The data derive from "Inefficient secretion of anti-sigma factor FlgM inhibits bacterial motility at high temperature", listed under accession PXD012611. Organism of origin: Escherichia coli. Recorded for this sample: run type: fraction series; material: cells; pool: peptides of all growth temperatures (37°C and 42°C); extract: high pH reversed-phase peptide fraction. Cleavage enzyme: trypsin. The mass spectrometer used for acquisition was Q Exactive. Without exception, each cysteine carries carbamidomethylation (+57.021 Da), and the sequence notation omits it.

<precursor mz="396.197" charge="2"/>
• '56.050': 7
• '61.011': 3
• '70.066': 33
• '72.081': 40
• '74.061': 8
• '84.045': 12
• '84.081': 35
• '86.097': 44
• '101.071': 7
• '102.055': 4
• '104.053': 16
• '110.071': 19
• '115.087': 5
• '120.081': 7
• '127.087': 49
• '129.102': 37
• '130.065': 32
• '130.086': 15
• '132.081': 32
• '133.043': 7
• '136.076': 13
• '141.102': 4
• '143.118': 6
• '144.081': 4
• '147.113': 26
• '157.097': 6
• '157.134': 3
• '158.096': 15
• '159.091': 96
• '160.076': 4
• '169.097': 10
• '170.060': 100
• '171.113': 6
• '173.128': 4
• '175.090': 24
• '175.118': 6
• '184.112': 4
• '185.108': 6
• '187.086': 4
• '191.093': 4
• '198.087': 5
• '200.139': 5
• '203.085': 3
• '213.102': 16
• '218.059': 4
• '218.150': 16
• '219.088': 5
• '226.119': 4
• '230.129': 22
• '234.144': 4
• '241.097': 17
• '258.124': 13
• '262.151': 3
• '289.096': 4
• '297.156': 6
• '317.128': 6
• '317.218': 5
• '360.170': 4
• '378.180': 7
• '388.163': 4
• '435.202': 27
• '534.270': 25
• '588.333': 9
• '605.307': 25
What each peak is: 147.11 = y1, 218.15 = y2, 378.18 = y3, 435.20 = y4, 534.27 = y5, 605.31 = y6, 258.12 = b2, 129.10 = y1-H2O, 130.09 = y1-NH3, 200.14 = y2-H2O, 360.17 = y3-H2O, 230.13 = a2, 289.10 = internal-GCA, 317.13 = internal-VGC, 388.16 = internal-AVGC, 72.08 = imm(V), 84.08 = imm(K-NH3), 133.04 = imm(C(cam)), 159.09 = imm(W)
Best match: WAVGCAK
Confidence in the match: 99%
Competing matches: n/a
PTMs: only the fixed ones
Molecular formula: C35H54N10O9S
Theoretical neutral mass: 790.3796 Da
Stretches of unproven order: none